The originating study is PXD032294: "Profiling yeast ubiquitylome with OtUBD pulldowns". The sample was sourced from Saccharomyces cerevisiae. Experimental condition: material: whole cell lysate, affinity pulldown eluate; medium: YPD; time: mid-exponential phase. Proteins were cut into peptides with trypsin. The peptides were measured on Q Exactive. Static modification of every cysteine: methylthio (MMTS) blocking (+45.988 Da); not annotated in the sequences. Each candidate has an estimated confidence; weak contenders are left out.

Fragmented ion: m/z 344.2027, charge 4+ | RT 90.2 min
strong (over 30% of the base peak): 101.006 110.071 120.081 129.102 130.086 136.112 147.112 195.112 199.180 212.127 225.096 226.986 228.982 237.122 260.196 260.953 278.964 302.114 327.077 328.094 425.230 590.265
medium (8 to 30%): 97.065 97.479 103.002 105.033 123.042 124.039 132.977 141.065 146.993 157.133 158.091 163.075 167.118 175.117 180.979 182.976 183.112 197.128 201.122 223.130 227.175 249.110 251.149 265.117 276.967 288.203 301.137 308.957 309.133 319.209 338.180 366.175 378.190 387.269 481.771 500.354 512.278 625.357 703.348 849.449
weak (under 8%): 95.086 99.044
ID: NALLISHLHDLK, probability 0.99
Modified residues: none; Formula: C62H104N18O17; Error: -0.7 ppm; Intensity explained: 27%; Cleavages seen: 6 of 11; Measured neutral mass: 1372.782 Da; Stretches of unproven order: N1-L4, S6-H7, H9-D10
Fragment matches: 260.196: y2, 147.112: y1, 129.102: y1-H2O, 110.071: Imm-H, 425.230: y7²⁺, 130.086: y1-NH3, 625.357: y5, 158.091: a2, 338.180: internal ISH, 481.771: y8²⁺, 512.278: y4, 849.449: y7, 366.175: internal LHD